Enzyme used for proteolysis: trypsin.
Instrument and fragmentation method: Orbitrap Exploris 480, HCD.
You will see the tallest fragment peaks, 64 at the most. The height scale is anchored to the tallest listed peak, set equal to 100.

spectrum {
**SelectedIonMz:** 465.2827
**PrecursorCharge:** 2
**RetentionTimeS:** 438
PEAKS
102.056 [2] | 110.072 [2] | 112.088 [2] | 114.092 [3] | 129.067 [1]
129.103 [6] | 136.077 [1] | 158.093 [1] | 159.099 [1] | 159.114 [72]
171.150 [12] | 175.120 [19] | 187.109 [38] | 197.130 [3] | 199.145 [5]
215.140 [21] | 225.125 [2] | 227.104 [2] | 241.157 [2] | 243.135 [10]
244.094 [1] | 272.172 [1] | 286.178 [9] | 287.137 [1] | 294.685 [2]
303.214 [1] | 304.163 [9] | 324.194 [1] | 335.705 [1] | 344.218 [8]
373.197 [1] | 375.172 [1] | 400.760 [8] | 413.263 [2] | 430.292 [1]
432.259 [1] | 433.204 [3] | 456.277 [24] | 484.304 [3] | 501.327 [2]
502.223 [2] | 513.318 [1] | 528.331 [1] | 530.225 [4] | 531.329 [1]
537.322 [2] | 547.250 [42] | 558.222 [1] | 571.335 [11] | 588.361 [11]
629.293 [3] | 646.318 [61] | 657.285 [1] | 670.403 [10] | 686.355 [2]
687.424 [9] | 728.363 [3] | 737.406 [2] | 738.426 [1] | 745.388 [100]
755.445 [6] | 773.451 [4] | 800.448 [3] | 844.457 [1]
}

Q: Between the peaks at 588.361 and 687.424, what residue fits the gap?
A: The gap comes to 99.063. The residue that fits is valine (V), residue mass 99.068.

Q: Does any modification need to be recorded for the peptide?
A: No reportable modification.

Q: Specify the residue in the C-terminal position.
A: Arginine (R)

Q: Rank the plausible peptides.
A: EIVSAVRR (very strong)

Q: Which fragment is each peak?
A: a1 = 102.056, immonium R-NH3 = 112.088, y1-NH3 = 158.093, y1 = 175.120, a2 = 215.140, b2-H2O = 225.125, b2 = 243.135, y5^2 = 294.685, b3-H2O = 324.194, y6-NH3^2 = 335.705, y6^2 = 344.218, y7^2 = 400.760, y3-NH3 = 413.263, y3 = 430.292, p-H2O^2 = 456.277, y4-NH3 = 484.304, y4 = 501.327, y5-NH3 = 571.335, y5 = 588.361, y6-NH3 = 670.403, y6 = 687.424, b7 = 755.445
Probably mixed in: SVVVNEER (2+, m/z 466.24): b2 = 187.109, b3 = 286.178, y2 = 304.163, y3 = 433.204, y4 = 547.250, y5 = 646.318, y6 = 745.388, y7 = 844.457